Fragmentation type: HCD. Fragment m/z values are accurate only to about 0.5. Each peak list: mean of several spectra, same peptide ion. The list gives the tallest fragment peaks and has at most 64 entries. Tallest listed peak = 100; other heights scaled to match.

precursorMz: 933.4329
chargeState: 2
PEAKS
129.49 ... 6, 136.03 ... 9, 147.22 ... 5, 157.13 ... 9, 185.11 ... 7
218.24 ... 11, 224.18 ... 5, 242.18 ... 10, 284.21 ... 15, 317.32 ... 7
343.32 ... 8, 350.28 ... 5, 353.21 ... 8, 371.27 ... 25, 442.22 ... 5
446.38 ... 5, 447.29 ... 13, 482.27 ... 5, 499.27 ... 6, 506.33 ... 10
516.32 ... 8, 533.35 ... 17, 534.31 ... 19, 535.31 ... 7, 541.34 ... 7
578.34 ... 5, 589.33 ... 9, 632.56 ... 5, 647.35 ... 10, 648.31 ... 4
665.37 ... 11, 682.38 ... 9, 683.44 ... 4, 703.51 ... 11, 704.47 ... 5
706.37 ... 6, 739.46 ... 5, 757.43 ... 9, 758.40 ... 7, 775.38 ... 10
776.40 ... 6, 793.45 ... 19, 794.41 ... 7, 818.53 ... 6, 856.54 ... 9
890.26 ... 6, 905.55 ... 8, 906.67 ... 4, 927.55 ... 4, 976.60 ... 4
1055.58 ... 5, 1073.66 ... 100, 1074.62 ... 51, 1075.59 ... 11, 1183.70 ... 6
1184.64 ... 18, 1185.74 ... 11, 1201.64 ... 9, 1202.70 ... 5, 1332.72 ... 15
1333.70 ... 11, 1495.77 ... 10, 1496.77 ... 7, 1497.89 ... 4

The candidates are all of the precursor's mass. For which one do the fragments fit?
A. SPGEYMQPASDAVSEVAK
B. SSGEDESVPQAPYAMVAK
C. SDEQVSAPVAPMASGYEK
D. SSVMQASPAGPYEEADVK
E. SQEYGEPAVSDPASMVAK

The answer is A.

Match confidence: 0.99
Fragment assignments: 136.03 -> imm(Y), 147.22 -> y1, 157.13 -> a2, 185.11 -> b2, 218.24 -> y2, 224.18 -> b3-H2O, 242.18 -> b3, 317.32 -> y3, 343.32 -> a4, 353.21 -> b4-H2O, 371.27 -> b4, 446.38 -> y4, 506.33 -> a5, 516.32 -> b5-H2O or y5-NH3, 533.35 -> y5, 534.31 -> b5, 535.31 -> b5 M+1, 632.56 -> y6, 647.35 -> b6-H2O, 665.37 -> b6, 703.51 -> y7, 704.47 -> y7 M+1, 739.46 -> y14-H2O²⁺, 775.38 -> b7-H2O, 793.45 -> b7, 794.41 -> b7 M+1, 818.53 -> y8, 905.55 -> y9, 906.67 -> y9 M+1, 976.60 -> y10, 1055.58 -> y11-H2O, 1073.66 -> y11, 1074.62 -> y11 M+1, 1183.70 -> y12-H2O, 1184.64 -> y12-NH3, 1185.74 -> y12-NH3 M+1, 1201.64 -> y12, 1202.70 -> y12 M+1, 1332.72 -> y13, 1333.70 -> b13, 1495.77 -> y14, 1496.77 -> y14 M+1